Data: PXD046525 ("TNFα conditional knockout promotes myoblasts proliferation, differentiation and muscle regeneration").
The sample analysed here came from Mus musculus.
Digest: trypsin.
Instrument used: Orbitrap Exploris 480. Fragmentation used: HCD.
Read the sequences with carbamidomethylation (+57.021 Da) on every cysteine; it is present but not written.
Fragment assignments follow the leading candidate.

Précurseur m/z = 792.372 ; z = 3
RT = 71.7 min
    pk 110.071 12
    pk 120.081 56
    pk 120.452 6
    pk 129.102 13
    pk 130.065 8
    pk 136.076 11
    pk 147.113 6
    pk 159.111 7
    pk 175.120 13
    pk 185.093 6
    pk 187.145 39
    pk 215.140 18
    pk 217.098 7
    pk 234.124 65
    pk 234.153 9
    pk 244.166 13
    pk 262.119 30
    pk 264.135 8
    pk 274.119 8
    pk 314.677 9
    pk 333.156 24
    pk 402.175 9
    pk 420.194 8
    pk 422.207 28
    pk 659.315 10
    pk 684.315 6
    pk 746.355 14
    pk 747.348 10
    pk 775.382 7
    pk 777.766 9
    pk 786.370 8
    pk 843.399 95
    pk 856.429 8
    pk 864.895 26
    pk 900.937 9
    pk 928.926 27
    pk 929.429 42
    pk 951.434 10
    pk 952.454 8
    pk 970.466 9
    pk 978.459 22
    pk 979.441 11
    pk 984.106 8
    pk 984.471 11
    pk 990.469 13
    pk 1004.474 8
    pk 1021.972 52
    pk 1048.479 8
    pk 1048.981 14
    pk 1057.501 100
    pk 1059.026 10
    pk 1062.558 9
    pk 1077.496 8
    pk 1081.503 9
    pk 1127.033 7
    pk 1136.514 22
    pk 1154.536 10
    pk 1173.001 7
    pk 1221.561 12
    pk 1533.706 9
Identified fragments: 175.120 = y1 +R | 659.315 = y5 | 746.355 = y6 +S | 843.399 = y7 +P | 422.207 = y7²⁺ | 990.469 = y8 +F | 1077.496 = y9 +S | 1221.561 = y11 +SG | 864.895 = y16²⁺ | 928.926 = y17²⁺ +Q | 978.459 = y18²⁺ +V | 1021.972 = y19²⁺ +S | 1057.501 = y20²⁺ +A | 262.119 = b2 +NF | 333.156 = b3 +A | 420.194 = b4 +S | 1154.536 = b11 | 1048.479 = y20-H2O²⁺ | 1048.981 = y20-NH3²⁺ | 402.175 = b4-H2O | 234.124 = a2 | 786.370 = prec-H2O³⁺ | 185.093 = int. PS | 120.081 = immonium F | 136.076 = immonium Y | 929.429 = y17²⁺+i
Candidate sequences:
- NFASVQGVSLESGSFPSYSAYR plus a sodium ion in place of a proton (+21.982 Da), site not determined | 0.90
Protein match: Collagen alpha-1(XII) chain (Col12a1, Q60847)